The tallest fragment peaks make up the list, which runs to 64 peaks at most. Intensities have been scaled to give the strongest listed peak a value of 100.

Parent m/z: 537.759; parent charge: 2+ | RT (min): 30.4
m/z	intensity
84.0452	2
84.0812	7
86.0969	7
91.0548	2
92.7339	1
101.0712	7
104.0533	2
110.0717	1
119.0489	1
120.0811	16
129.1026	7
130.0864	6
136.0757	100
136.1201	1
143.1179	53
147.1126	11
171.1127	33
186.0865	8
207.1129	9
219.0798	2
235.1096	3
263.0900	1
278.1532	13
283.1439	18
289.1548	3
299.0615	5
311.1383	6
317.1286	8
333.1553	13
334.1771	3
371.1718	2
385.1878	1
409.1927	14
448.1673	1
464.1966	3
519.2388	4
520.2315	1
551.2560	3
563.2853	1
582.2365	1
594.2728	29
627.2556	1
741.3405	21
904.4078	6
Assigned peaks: 147.1126 -> y1, 278.1532 -> y2, 409.1927 -> y3, 594.2728 -> y5, 741.3405 -> y6, 371.1718 -> y6^2, 904.4078 -> y7, 171.1127 -> b2, 334.1771 -> b3, 129.1026 -> y1-H2O, 130.0864 -> y1-NH3, 519.2388 -> y4-H2O, 143.1179 -> a2, 186.0865 -> int. GQ, 207.1129 -> int. AY-CO, 235.1096 -> int. AY, 263.0900 -> int. MM, 283.1439 -> int. YF-CO, 311.1383 -> int. YF, 317.1286 -> int. GQM, 333.1553 -> int. FGQ, 448.1673 -> int. GQMM, 464.1966 -> int. FGQM, 84.0452 -> imm Q-NH3, 84.0812 -> imm K-NH3, 101.0712 -> imm Q, 104.0533 -> imm M, 120.0811 -> imm F, 136.0757 -> imm Y
ID: VAYFGQMMK
Est. probability: 99%
Not ruled out: -
Elemental formula: C49H75N11O12S2
Explained intensity: 92%
Bonds covered: 6 of 8
Observed mass: 1073.503 Da
Order taken from the database: V1-A2, G5-Q6

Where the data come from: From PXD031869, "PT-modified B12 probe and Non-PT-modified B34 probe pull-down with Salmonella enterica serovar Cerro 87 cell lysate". Sample species: Salmonella enterica subsp. enterica serovar Cerro. Streptavidin bead pull-down with biotinylated DNA probes, SDS-PAGE, in-gel trypsin digestion, Strata X desalting, nano-LC C18 (44 min gradient), Q Exactive HCD MS/MS, Mascot search. Recorded for this sample: strain: Cerro 87; material: cell lysate pull-down; medium: LB; treatment: PT-modified DNA probe B12 pull-down. Protein digestion was performed with trypsin. Instrument for these spectra: Q Exactive.